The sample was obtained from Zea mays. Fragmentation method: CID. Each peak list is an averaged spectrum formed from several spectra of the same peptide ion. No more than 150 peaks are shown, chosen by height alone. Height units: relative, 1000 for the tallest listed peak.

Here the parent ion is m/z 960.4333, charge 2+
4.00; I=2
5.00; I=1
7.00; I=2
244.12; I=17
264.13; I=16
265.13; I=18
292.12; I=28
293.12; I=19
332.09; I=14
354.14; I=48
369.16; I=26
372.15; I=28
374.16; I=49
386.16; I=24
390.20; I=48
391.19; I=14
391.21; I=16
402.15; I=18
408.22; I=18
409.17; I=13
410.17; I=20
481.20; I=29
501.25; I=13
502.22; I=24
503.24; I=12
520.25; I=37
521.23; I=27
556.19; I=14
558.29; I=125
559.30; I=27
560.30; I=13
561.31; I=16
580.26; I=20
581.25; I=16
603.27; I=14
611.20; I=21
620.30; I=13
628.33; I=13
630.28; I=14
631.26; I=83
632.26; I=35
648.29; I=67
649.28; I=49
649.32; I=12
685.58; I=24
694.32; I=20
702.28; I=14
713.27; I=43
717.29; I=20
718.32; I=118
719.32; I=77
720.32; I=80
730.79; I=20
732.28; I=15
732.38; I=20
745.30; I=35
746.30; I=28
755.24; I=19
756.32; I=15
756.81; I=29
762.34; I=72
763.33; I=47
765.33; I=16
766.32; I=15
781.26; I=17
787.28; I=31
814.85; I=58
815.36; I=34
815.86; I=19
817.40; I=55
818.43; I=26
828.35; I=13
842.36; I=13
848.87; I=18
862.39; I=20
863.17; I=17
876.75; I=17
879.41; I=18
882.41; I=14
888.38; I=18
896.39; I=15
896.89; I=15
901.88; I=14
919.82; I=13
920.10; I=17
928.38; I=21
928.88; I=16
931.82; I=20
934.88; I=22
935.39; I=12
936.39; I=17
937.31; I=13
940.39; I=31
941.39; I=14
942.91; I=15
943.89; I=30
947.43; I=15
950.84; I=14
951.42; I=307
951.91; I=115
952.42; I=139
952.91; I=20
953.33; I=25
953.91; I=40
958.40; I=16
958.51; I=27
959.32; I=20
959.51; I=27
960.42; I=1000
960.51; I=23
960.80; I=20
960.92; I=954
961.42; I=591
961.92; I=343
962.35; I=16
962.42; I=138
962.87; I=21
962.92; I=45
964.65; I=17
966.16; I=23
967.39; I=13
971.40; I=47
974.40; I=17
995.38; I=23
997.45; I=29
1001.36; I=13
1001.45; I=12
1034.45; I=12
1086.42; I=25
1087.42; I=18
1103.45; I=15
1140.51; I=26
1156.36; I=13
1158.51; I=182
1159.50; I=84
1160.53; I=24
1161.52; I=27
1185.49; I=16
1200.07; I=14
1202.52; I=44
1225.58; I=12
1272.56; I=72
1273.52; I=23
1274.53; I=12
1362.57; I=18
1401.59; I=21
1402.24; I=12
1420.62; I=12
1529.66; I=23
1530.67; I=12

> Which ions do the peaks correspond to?
264.13 a(2) | 292.12 b(2) | 354.14 internal QEN-18 | 372.15 internal QEN | 374.16 b(3)-17 | 390.20 y(3) | 391.19 b(3) | 391.21 y(3) isotope | 501.25 b(4)-18 | 502.22 b(4)-17 | 558.29 y(5) | 559.30 y(5) isotope | 560.30 y(5) 2nd isotope | 620.30 a(5) | 630.28 b(5)-18 | 631.26 b(5)-17 | 632.26 b(5)-17 isotope | 648.29 b(5) | 718.32 y(6) | 719.32 y(6) isotope | 745.30 b(6)-17 | 746.30 b(6)-17 isotope | 756.32 y(13)-18(2+) | 756.81 y(13)-17(2+) | 762.34 b(6) | 765.33 y(13)(2+) | 814.85 y(14)(2+) | 815.36 y(14)(2+) isotope | 815.86 y(14)(2+) 2nd isotope | 817.40 y(7) | 842.36 b(7)-17 | 896.39 y(15)(2+) | 896.89 y(15)(2+) isotope | 951.42 precursor-18(2+) | 951.91 precursor-18(2+) isotope | 952.42 precursor-18(2+) 2nd isotope | 952.91 precursor-18(2+) 3rd isotope | 960.42 precursor(2+) | 960.92 precursor(2+) isotope | 961.42 precursor(2+) 2nd isotope | 961.92 precursor(2+) 3rd isotope | 974.40 b(8) | 1086.42 b(9)-17 | 1087.42 b(9)-17 isotope | 1103.45 b(9) | 1140.51 y(10)-18 | 1158.51 y(10) | 1159.50 y(10) isotope | 1185.49 b(10)-17 | 1202.52 b(10) | 1272.56 y(11) | 1362.57 b(11) | 1401.59 y(12) | 1529.66 y(13) | 1530.67 y(13) isotope

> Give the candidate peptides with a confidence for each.
#1 QYVQENPDEVC(+57.02)PAGWK (very strong, 99%)